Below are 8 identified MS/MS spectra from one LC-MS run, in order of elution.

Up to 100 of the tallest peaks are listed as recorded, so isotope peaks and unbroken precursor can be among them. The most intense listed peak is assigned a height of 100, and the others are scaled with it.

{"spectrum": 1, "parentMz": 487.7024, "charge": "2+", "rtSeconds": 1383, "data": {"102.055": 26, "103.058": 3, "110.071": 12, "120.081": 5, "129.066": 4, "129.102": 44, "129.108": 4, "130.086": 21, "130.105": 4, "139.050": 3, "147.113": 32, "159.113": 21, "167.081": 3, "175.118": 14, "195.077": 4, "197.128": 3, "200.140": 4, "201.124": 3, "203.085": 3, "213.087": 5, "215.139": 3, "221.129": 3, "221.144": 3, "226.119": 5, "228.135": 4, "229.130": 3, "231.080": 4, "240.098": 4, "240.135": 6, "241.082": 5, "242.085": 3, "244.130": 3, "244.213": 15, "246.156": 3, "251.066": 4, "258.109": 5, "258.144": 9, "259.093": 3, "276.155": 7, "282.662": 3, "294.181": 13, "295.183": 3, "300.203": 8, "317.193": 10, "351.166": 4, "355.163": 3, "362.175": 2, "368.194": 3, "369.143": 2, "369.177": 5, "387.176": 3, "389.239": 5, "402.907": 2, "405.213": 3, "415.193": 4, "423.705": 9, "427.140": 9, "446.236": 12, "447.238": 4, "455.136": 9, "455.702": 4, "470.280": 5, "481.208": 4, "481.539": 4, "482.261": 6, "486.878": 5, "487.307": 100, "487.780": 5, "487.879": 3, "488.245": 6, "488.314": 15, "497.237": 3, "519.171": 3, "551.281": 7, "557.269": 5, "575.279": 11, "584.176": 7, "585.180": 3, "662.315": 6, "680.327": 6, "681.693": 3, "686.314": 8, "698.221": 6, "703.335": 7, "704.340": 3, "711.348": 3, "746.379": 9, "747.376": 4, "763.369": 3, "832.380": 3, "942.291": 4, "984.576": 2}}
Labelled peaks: 102.055 [immonium E], 103.058 [immonium E M+1], 120.081 [immonium F], 129.102 [y1-18], 130.086 [y1-17], 130.105 [y1-18 M+1], 147.113 [y1], 231.080 [b2-64], 294.181 [y2], 295.183 [y2 M+1], 405.213 [y3-18], 455.702 [p-64^2], 551.281 [y4], 662.315 [y5-18], 680.327 [y5]
Interpretation: M(+15.99)M(+15.99)EQEFK
Est. probability: 99%
Cleavages seen: 4 of 6 | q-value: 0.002
Looks chimeric with: QKEIQEQEEAAR [z=3] - 175.118 [y1], 246.156 [y2], 317.193 [y3], 446.236 [y4], 575.279 [y5], 703.335 [y6], 832.380 [y7]

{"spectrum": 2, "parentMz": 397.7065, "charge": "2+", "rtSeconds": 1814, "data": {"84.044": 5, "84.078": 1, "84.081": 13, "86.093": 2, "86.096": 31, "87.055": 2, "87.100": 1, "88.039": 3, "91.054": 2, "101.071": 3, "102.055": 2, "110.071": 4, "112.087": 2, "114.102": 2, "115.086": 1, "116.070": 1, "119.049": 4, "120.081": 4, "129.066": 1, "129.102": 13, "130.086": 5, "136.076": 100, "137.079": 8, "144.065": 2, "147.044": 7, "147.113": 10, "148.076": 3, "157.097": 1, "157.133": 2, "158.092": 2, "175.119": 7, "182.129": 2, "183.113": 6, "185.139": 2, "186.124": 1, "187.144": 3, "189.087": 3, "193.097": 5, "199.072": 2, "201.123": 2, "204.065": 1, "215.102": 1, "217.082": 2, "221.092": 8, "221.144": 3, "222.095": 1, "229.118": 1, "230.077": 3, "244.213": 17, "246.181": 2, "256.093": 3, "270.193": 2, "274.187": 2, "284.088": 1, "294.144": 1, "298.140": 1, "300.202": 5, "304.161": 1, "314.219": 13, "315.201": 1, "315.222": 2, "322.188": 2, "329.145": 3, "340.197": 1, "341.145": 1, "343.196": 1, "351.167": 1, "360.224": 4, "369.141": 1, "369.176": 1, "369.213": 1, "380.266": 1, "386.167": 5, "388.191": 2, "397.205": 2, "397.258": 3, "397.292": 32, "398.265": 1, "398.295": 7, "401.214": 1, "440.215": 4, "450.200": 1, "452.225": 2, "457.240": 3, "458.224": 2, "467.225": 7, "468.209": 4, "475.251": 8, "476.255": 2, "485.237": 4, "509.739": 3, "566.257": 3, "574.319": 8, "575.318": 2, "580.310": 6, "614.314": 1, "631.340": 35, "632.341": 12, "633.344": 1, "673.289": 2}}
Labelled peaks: 84.081 [immonium K-17], 87.055 [immonium N], 88.039 [immonium D], 129.102 [y1-18], 130.086 [y1-17], 136.076 [immonium Y], 137.079 [immonium Y M+1], 147.113 [y1], 157.097 [int GV], 193.097 [a2], 215.102 [int VD], 221.092 [b2], 222.095 [b2 M+1], 230.077 [int DN], 246.181 [y2], 329.145 [int VDN], 343.196 [y3-17], 360.224 [y3], 386.167 [int GVDN], 457.240 [y4-18], 458.224 [y4-17], 475.251 [y4], 476.255 [y4 M+1], 574.319 [y5], 575.318 [y5 M+1], 614.314 [y6-17], 631.340 [y6], 632.341 [y6 M+1], 633.344 [y6 M+2]
Interpretation: YGVDNVK
Est. probability: 99%
Cleavages seen: 6 of 6 | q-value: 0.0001

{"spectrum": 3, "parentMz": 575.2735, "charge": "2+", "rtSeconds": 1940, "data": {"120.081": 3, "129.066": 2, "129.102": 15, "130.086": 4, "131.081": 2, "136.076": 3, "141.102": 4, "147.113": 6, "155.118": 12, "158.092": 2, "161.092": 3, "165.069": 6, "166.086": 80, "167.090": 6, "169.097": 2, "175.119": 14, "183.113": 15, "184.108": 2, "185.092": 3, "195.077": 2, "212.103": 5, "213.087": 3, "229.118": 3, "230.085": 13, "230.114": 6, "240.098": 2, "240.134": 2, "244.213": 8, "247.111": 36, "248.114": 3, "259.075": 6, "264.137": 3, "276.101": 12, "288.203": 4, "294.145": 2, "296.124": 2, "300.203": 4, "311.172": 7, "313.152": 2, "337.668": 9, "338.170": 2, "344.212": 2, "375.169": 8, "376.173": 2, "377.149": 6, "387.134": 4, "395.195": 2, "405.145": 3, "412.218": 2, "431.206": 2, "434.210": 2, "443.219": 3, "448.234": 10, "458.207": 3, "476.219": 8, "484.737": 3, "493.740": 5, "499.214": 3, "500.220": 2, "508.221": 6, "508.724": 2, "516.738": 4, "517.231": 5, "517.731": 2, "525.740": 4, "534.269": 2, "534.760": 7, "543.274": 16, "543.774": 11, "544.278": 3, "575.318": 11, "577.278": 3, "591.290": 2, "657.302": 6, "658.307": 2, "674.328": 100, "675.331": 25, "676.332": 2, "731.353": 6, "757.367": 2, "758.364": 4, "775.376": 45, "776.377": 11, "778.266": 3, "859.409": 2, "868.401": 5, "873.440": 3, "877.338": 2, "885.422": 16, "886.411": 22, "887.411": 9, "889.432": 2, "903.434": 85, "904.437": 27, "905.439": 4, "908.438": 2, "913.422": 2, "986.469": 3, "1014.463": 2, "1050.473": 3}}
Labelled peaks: 158.092 [y1-17], 175.119 [y1], 183.113 [b2-64], 212.103 [int QT-18], 230.114 [int QT], 247.111 [b2], 248.114 [b2 M+1], 276.101 [int M(+15.99)Q], 288.203 [y2], 311.172 [b3-64], 337.668 [y5^2], 338.170 [y5^2 M+1], 375.169 [b3], 376.173 [b3 M+1], 377.149 [int M(+15.99)QT], 387.134 [int PEC(+57.02)], 412.218 [b4-64], 431.206 [y3-17], 443.219 [y7-18^2], 448.234 [y3], 458.207 [b4-18], 476.219 [b4], 493.740 [y8-64^2], 500.220 [int PEC(+57.02)L], 516.738 [y8-18^2], 517.231 [y8-17^2], 517.731 [y8-17^2 M+1], 525.740 [y8^2], 543.274 [p-64^2], 543.774 [p-64^2 M+1], 544.278 [p-64^2 M+2], 577.278 [y4], 657.302 [y5-17], 658.307 [y5-17 M+1], 674.328 [y5], 675.331 [y5 M+1], 676.332 [y5 M+2], 757.367 [y6-18], 775.376 [y6], 776.377 [y6 M+1], 885.422 [y7-18], 886.411 [y7-17], 887.411 [y7-17 M+1], 903.434 [y7], 904.437 [y7 M+1], 905.439 [y7 M+2], 986.469 [y8-64], 1050.473 [y8]
Interpretation: VM(+15.99)QTPEC(+57.02)LR
Est. probability: 99%
Cleavages seen: 8 of 8 | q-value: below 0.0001

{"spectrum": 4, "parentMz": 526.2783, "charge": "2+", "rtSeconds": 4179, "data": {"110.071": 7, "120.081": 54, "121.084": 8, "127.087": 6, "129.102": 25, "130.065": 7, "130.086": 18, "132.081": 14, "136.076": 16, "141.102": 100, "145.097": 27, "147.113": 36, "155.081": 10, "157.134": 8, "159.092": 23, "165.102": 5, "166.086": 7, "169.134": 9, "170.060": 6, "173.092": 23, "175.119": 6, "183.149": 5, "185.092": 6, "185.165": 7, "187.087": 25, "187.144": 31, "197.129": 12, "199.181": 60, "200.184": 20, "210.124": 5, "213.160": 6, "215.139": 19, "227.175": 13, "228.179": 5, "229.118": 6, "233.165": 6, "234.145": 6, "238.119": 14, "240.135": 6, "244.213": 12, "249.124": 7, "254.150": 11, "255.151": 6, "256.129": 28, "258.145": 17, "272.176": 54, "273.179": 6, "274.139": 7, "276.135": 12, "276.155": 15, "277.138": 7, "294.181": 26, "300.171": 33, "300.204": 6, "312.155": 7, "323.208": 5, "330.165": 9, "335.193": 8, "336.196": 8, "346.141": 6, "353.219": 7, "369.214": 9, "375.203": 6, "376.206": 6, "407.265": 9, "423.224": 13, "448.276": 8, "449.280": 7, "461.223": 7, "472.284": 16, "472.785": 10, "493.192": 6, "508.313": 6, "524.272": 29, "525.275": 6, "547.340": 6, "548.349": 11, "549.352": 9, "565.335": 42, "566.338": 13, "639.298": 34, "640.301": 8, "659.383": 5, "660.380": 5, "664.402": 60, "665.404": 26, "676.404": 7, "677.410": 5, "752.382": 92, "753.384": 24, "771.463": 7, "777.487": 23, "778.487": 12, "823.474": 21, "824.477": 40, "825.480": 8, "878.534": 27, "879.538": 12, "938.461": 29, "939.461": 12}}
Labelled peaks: 120.081 [immonium F], 121.084 [immonium F M+1], 129.102 [y1-18], 130.086 [y1-17], 147.113 [y1], 159.092 [immonium W], 258.145 [y2-18], 272.176 [a2], 273.179 [a2 M+1], 276.155 [y2], 300.171 [b2], 312.155 [int IDT-18], 330.165 [int IDT], 423.224 [y3], 461.223 [y7-17^2], 493.192 [int DTFE], 524.272 [y4], 525.275 [y4 M+1], 639.298 [y5], 640.301 [y5 M+1], 752.382 [y6], 753.384 [y6 M+1], 938.461 [y7], 939.461 [y7 M+1]
Interpretation: LWIDTFEK
Est. probability: 99%
Cleavages seen: 7 of 7 | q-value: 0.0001
Looks chimeric with: ATTLVGTLFK [z=2] - 173.092 [b2], 274.139 [b3], 294.181 [y2], 407.265 [y3], 508.313 [y4], 565.335 [y5], 664.402 [y6], 777.487 [y7], 878.534 [y8]

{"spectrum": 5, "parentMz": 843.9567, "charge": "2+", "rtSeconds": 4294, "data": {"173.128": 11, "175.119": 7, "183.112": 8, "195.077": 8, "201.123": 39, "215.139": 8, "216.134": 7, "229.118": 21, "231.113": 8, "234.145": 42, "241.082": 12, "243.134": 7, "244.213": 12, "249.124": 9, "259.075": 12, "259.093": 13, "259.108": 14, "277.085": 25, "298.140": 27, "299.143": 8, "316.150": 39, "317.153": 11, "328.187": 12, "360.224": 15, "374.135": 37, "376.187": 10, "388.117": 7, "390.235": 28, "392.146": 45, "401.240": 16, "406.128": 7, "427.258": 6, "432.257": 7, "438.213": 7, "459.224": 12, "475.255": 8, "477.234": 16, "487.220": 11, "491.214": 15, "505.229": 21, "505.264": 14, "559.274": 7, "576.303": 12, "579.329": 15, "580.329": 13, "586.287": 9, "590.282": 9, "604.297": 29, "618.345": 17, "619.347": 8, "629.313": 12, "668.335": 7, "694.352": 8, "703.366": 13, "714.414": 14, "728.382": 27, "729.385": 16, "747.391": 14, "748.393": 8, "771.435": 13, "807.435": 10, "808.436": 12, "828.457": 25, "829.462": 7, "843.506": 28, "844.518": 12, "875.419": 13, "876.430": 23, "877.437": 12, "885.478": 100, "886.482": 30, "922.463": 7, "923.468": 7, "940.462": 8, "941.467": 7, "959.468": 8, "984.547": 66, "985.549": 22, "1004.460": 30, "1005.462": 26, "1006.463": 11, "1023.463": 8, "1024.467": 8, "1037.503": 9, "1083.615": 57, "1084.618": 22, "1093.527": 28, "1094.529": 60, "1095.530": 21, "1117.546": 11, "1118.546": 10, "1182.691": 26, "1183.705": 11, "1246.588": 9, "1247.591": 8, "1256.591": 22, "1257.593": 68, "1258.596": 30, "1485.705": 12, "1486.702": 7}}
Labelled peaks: 201.123 [y2-17], 249.124 [a2], 259.108 [b2-18], 328.187 [int DIV], 360.224 [y4], 374.135 [b3-18], 376.187 [int FDI], 392.146 [b3], 427.258 [int DIVV], 475.255 [int FDIV], 477.234 [a4], 487.220 [b4-18], 505.229 [b4], 576.303 [a5], 586.287 [b5-18], 604.297 [b5], 703.366 [b6], 714.414 [y8], 771.435 [y9], 828.457 [y10], 829.462 [y10 M+1], 885.478 [y11], 886.482 [y11 M+1], 984.547 [y12], 985.549 [y12 M+1], 1083.615 [y13], 1084.618 [y13 M+1], 1182.691 [y14]
Interpretation: EFDIVVVGGGPSGLAAAK
Est. probability: 99%
Cleavages seen: 9 of 17 | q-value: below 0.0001
Looks chimeric with: KLEEEVM(+15.99)ELEEEM(+15.99)EELDGVSK [z=3] - 234.145 [y2], 390.235 [y4], 505.264 [y5], 618.345 [y6], 629.313 [b5], 728.382 [b6], 747.391 [y7], 875.419 [b7], 876.430 [y8], 1004.460 [b8], 1023.463 [y9], 1117.546 [b9], 1246.588 [b10]

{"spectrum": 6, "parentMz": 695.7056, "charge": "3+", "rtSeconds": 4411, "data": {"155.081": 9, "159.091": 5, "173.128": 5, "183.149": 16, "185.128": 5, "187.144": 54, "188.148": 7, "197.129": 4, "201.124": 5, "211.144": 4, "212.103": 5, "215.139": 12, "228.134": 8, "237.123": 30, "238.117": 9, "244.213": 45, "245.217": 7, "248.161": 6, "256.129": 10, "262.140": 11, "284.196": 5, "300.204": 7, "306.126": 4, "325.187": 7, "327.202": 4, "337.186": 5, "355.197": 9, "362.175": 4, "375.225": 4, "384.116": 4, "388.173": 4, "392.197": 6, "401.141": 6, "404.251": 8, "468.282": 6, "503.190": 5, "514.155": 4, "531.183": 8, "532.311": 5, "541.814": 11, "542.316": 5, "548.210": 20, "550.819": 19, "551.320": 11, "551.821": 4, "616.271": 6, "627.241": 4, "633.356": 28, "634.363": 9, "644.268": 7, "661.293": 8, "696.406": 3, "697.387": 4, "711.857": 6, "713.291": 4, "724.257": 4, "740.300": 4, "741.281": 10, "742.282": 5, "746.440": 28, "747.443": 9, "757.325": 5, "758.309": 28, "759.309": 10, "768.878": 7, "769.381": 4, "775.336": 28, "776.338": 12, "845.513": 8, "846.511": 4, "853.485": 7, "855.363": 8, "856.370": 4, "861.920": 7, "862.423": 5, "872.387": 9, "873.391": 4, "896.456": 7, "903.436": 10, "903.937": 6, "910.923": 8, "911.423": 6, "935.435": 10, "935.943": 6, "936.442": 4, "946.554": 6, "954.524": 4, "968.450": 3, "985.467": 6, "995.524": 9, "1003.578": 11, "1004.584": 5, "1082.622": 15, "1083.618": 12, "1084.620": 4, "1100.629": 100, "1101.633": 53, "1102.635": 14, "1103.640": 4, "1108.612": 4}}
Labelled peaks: 155.081 [int PG], 173.128 [int TV-28], 183.149 [int PL-28], 187.144 [int IT-28], 188.148 [int IT-28 M+1], 197.129 [int IT-18], 201.124 [int TV], 211.144 [int PL], 212.103 [int NP], 215.139 [int IT], 228.134 [int IN], 238.117 [int PGT-18], 248.161 [y2], 256.129 [int PGT], 325.187 [int INP], 355.197 [int PGTV], 384.116 [b4-17], 401.141 [b4], 404.251 [y4], 468.282 [int PGTVI], 531.183 [b5-17], 532.311 [y5], 541.814 [y11-18^2], 542.316 [y11-18^2 M+1], 548.210 [b5], 550.819 [y11^2], 551.320 [y11^2 M+1], 551.821 [y11^2 M+2], 633.356 [y6], 634.363 [y6 M+1], 644.268 [b6-17], 661.293 [b6], 746.440 [y7], 747.443 [y7 M+1], 757.325 [b7-18], 758.309 [b7-17], 759.309 [b7-17 M+1], 775.336 [b7], 776.338 [b7 M+1], 845.513 [y8], 846.511 [y8 M+1], 855.363 [b8-17], 856.370 [b8-17 M+1], 872.387 [b8], 873.391 [b8 M+1], 946.554 [y9], 968.450 [b9-17], 985.467 [b9], 1003.578 [y10], 1004.584 [y10 M+1], 1082.622 [y11-18], 1083.618 [y11-18 M+1], 1084.620 [y11-18 M+2], 1100.629 [y11], 1101.633 [y11 M+1], 1102.635 [y11 M+2]
Interpretation: DGNNFINPLPGTVITQGVTK
Est. probability: 99%
Cleavages seen: 14 of 19 | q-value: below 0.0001
Looks chimeric with: LAVIVEILDHNR [z=2] - 185.128 [b2], 284.196 [b3], 896.456 [y7], 995.524 [y8], 1103.640 [b10], 1108.612 [y9]

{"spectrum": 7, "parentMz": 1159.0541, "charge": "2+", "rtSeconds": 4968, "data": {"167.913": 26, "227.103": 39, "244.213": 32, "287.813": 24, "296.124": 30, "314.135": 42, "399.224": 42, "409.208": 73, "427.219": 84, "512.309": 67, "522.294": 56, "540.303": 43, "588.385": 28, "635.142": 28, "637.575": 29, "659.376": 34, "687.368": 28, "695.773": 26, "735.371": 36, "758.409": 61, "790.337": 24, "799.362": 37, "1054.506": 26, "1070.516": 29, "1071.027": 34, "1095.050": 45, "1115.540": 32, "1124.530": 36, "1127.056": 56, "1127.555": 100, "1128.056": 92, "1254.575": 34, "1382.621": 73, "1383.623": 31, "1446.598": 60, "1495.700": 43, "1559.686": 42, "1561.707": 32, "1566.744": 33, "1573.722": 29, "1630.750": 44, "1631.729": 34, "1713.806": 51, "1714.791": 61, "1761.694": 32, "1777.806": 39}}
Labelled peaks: 296.124 [int PES-18], 314.135 [int PES], 399.224 [a4], 409.208 [y3], 427.219 [b4], 512.309 [a5], 522.294 [b5-18], 540.303 [b5], 659.376 [a6], 687.368 [b6], 735.371 [y6-64], 758.409 [b7], 799.362 [y6], 1124.530 [y9-64], 1127.056 [p-64^2], 1127.555 [p-64^2 M+1], 1128.056 [p-64^2 M+2], 1382.621 [y11-64], 1383.623 [y11-64 M+1], 1446.598 [y11], 1495.700 [y12-64], 1559.686 [y12], 1566.744 [y13-64], 1630.750 [y13], 1713.806 [y14-64], 1777.806 [y14]
Interpretation: LPESIFAIEEM(+15.99)LEKM(+15.99)DFDK
Est. probability: 90%
Cleavages seen: 7 of 18 | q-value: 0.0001

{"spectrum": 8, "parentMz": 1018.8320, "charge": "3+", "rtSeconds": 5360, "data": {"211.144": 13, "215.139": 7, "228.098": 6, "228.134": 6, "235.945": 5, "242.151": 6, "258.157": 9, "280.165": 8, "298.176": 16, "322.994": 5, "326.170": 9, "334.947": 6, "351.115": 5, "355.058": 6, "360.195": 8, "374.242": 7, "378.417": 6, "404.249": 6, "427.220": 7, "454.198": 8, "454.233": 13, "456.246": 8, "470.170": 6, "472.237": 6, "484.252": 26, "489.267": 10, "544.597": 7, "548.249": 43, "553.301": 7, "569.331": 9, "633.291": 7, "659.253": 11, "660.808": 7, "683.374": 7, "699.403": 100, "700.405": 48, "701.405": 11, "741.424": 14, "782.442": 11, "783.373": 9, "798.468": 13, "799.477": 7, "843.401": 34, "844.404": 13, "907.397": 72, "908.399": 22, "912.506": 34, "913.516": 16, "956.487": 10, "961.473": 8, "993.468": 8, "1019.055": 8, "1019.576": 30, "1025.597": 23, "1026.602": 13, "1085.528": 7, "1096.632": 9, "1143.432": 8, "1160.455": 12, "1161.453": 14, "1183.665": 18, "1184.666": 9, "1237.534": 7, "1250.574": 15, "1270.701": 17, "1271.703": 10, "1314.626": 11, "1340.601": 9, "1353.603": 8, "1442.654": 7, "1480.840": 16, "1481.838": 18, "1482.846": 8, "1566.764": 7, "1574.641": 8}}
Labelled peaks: 280.165 [int PLS-18], 298.176 [int PLS], 326.170 [int VEP], 374.242 [y3], 427.220 [int EPLS], 456.246 [int LDQV], 472.237 [y4-17], 489.267 [y4], 553.301 [int PLDQV], 569.331 [int PLSSAL], 659.253 [b5], 699.403 [y6], 700.405 [y6 M+1], 701.405 [y6 M+2], 798.468 [y7], 799.477 [y7 M+1], 912.506 [y8], 913.516 [y8 M+1], 1025.597 [y9], 1026.602 [y9 M+1], 1096.632 [y10], 1143.432 [b10-17], 1160.455 [b10], 1161.453 [b10 M+1], 1183.665 [y11], 1184.666 [y11 M+1], 1270.701 [y12], 1271.703 [y12 M+1], 1480.840 [y14], 1481.838 [y14 M+1], 1482.846 [y14 M+2], 1574.641 [b13]
Interpretation: M(+15.99)FSNYSLADDWVEPLSSALNVPLDQVK
Est. probability: 90%
Cleavages seen: 12 of 26 | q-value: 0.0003

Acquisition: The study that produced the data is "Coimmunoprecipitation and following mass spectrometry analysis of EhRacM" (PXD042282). The analysed material came from Entamoeba histolytica HM-1:IMSS. DSP crosslinking, anti-HA agarose immunoprecipitation, HA-peptide elution; SP3 cleanup, reduction/alkylation, on-bead trypsin digestion; nanoLC C18 reverse-phase, Orbitrap Fusion Lumos DDA with HCD; Mascot/Scaffold search. The sample: strain: HM-1:IMSS; material: trophozoites; genotype: HA-EhRacM overexpression; treatment: DSP crosslinking; medium: BIS medium; extract: anti-HA co-immunoprecipitation eluate. Protease: trypsin. Acquired on Orbitrap Fusion Lumos.